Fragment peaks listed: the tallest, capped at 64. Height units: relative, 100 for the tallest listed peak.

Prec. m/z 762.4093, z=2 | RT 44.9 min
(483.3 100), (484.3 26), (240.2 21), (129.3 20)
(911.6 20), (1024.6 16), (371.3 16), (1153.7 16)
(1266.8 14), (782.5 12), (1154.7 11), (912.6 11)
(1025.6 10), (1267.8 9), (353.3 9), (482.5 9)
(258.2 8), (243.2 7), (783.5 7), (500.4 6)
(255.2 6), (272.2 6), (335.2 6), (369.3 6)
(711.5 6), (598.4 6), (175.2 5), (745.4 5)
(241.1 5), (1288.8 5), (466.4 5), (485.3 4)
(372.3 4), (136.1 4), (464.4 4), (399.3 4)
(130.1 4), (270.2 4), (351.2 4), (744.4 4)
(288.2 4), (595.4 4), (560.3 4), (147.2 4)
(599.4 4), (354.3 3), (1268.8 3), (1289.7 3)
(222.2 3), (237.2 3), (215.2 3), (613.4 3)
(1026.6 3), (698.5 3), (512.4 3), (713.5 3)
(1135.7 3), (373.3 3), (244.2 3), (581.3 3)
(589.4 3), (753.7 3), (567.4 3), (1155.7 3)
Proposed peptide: EKLEIEALDPNPR
Confidence: confident, 99%
Mass error: +3.2 ppm
Explained intensity: 72%
Bonds covered: 10 of 12
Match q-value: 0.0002
Protein match: Paraflagellar rod protein (Tb03.5L5.480, Q580U4)
Protein's organism: Trypanosoma brucei
Measured neutral mass: 1522.804 Da
Residues the ladder does not order: E1-K2, P10-N11
Assignments:
y1: 175.2
b2-H2O: 240.2
y2-NH3: 255.2
b2: 258.2
y2: 272.2
b3-H2O: 353.3
y3-NH3: 369.3
b3: 371.3
b3 isotope: 372.3
y4-NH3: 466.4
b4-H2O: 482.5
y4: 483.3
y4 isotope: 484.3
b4: 500.4
y5-NH3: 581.3
b5-H2O: 595.4
y5: 598.4
b5: 613.4
y6: 711.5
y7: 782.5
y7 isotope: 783.5
y8: 911.6
y8 isotope: 912.6
y9: 1024.6
y9 isotope: 1025.6
y10-H2O: 1135.7
y10: 1153.7
y10 isotope: 1154.7
y11: 1266.8
y11 isotope: 1267.8

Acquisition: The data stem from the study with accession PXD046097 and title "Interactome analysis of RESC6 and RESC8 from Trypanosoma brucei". The biological material was derived from Trypanosoma brucei. The study asks how the organizer protein RESC14 shapes protein interactions within the RNA editing substrate binding complex in Trypanosoma brucei mitochondria. RESC6 and RESC8 were TurboID-tagged in a RESC14 RNAi background, biotinylated mitochondrial proteins were pulled down with streptavidin, and the parental 29-13 cells served as the negative control. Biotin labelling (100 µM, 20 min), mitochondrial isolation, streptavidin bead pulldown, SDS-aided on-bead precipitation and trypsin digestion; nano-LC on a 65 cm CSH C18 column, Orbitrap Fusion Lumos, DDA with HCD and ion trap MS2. The sample: strain: procyclic form 29-13; material: mitochondrial extract; extract: streptavidin pulldown of biotinylated proteins; genotype: RESC8-TurboID, RESC14 RNAi. Digestion protease: trypsin. Fragmentation: HCD; instrument: Orbitrap Fusion Lumos. The fragment scans are low resolution (about ±0.5 m/z).